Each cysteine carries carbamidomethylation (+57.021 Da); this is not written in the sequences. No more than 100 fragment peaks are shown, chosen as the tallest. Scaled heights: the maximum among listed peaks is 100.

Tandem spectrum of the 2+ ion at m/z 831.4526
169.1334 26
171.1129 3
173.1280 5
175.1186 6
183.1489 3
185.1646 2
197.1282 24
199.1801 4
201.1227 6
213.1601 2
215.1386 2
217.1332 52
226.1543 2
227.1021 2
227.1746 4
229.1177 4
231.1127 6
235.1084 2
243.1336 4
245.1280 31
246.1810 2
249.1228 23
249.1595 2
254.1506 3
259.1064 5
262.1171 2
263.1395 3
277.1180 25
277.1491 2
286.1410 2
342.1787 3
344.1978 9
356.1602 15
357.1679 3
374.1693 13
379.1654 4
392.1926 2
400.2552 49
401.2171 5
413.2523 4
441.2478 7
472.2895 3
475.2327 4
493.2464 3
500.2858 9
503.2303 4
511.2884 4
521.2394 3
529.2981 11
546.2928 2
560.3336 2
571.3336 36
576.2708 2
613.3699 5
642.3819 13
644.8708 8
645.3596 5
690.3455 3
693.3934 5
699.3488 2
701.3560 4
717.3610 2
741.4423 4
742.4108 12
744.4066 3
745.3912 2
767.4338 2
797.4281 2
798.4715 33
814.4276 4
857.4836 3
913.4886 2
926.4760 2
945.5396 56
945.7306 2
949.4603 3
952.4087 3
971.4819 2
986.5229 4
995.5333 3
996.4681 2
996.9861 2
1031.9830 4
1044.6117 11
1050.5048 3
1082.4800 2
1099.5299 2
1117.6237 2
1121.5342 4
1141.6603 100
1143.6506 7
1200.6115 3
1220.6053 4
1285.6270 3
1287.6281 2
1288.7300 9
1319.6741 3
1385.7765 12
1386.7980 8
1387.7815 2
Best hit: EFPFPVFGVIEPGVK
Posterior probability: 99%
Mods: none
Molecular formula: C83H120N16O20
Precursor mass error: +2.5 ppm
Intensity explained: 76%
From protein: Glutamate racemase (murI, O66662)
Protein positions: 84-98
Taxon: Aquifex aeolicus
Observed mass: 1660.891 Da
Fragment matches:
169.13 → int. PV-CO
185.16 → int. VI-CO
197.13 → int. PV
213.16 → int. VI
215.14 → int. IE-CO
217.13 → int. FP-CO
227.10 → int. EP
243.13 → int. IE
245.13 → int. FP
246.18 → y2
249.12 → a2
254.15 → int. PGV
259.11 → b2-H2O
277.12 → b2
342.18 → int. PFP
344.20 → int. FPV
356.16 → b3-H2O
374.17 → b3
400.26 → y4
401.22 → int. PVFG
441.25 → int. PFPV
493.25 → a4
500.29 → int. PVFGV
503.23 → b4-H2O
511.29 → y5-H2O
521.24 → b4
529.30 → y5
571.33 → y11 2+
613.37 → int. PVFGVI
642.38 → y6
644.87 → y12 2+
693.39 → y13 2+
699.35 → b6-H2O
717.36 → b6
798.47 → y8
945.54 → y9
1044.61 → y10
1141.66 → y11
1288.73 → y12
1385.78 → y13

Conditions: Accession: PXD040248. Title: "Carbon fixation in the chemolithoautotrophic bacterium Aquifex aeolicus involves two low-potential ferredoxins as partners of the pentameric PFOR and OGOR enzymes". The sample was obtained from Aquifex aeolicus. The sample: strain: VF5; material: cells; medium: SME mineral medium with H2/CO2 and thiosulfate; time: late exponential phase; extract: soluble fraction. Enzyme: trypsin. Fragmentation was carried out by HCD, with Q Exactive as the instrument.